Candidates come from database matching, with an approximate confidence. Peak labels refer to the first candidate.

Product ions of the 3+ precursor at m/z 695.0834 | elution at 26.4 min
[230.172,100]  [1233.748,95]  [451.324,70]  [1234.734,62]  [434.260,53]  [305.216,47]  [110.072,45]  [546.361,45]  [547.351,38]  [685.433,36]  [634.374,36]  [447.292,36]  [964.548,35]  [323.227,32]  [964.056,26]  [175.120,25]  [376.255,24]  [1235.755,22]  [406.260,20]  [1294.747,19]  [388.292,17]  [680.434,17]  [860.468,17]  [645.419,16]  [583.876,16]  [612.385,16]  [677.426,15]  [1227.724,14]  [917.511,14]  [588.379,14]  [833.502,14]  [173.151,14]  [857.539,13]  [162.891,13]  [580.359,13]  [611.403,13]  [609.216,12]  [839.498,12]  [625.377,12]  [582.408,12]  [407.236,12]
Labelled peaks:
- y1, 451.324
- y2, 580.359
- y5++, 583.876
- y6++, 612.385
- b1, 434.260
- b2, 547.351
- b3, 634.374
- b5, 860.468
- a1, 406.260
- intact tag, 305.216
Best match: (tmtpro)-ELSPEGPGK(tmtpro)EK(tmtpro) [99%]
Calculated monoisotopic mass: 2082.2143 Da | Explained intensity: 28% | Cleavages seen: 7 of 10 | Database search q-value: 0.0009 | Precursor neutral mass: 2082.228 Da | Order taken from the database: P4-E5, P7-K9

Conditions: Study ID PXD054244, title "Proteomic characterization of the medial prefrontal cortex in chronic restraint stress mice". Sample from Mus musculus. Sample details: material: medial prefrontal cortex. For digestion, trypsin was used. Instrument for these spectra: Orbitrap Fusion Lumos.